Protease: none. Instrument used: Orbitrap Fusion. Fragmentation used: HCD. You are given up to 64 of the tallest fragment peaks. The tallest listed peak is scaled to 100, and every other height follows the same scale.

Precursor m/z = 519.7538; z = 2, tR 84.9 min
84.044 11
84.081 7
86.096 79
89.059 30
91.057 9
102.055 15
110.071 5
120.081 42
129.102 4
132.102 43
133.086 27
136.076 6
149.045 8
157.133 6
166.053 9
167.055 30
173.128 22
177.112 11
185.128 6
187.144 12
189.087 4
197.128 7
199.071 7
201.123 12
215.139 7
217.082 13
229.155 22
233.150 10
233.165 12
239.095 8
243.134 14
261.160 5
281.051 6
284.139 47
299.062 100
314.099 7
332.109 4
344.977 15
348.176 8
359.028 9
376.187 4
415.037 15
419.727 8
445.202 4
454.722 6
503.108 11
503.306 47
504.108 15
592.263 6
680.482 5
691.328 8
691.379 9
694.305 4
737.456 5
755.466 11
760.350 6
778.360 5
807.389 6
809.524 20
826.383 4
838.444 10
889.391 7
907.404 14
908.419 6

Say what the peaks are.
imm(E-H2O): 84.044
imm(L/I): 86.096
imm(E): 102.055
imm(F): 120.081
y1: 132.102
a2: 233.165
y2-H2O: 243.134
b2: 261.160
DSE-H2O internal: 314.099
DSE internal: 332.109
y3: 348.176
b3: 376.187
b5: 592.263
b6: 691.328
b7-H2O: 760.350
b7: 778.360
b8-H2O: 889.391
b8: 907.404

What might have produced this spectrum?
FLDSEVSEL
Assignment confidence: very strong

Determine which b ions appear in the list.
b2, b3, b5, b6, b7 and b8.

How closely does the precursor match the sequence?
The calculated value is m/z 519.7531, and the resulting error is +1.3 ppm.

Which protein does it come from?
Condensin complex subunit 3 (NCAPG, Q9BPX3), residues 699 to 707.